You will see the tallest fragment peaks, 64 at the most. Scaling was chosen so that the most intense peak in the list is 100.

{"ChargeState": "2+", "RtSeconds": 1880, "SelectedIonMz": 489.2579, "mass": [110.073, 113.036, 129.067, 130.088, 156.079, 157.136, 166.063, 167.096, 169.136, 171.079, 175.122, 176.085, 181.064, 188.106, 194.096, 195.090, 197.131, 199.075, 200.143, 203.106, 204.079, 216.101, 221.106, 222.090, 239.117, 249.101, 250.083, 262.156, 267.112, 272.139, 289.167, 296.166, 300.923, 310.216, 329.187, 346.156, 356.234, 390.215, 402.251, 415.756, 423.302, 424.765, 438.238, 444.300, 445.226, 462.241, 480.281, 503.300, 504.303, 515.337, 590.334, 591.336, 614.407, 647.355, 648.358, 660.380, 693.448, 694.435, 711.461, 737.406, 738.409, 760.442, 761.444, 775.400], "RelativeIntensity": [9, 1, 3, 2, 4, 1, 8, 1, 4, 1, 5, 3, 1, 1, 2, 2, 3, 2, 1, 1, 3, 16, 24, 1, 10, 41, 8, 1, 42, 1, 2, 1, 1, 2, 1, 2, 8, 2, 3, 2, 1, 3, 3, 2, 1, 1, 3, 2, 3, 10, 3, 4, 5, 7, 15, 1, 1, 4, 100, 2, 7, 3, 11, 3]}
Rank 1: TTDTDVGLR
How sure: 90%
Runners-up: nothing close
Modified residues: none
Calculated monoisotopic mass: 976.4825 Da
Backbone bonds with an ion: 4 of 8
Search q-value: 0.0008
From protein: N-acetylmuramoyl-L-alanine amidase (RAK27_05010, A0AAW9JZD9)
Protein positions: 314-322
Protein's organism: Carnobacterium maltaromaticum
Residues the ladder does not order: T4-D5, V6-L8
What each peak is: y1 175.122; b2 203.106; y4 444.300; y6 660.380; y7 775.400
Another precursor seems to contribute: TNLGSIQSR (2+, m/z 488.27): b2 216.101; y2 262.156; b3 329.187; y3 390.215; y4 503.300; y5 590.334; y6 647.355; y7 760.442

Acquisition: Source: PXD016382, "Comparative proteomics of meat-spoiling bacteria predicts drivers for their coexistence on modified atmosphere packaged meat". Sample conditions: material: bacterial cells; medium: meat simulation medium; time: exponential growth phase. Proteolysis was carried out with trypsin. Note that the data were acquired on Q Exactive HF-X with HCD fragmentation.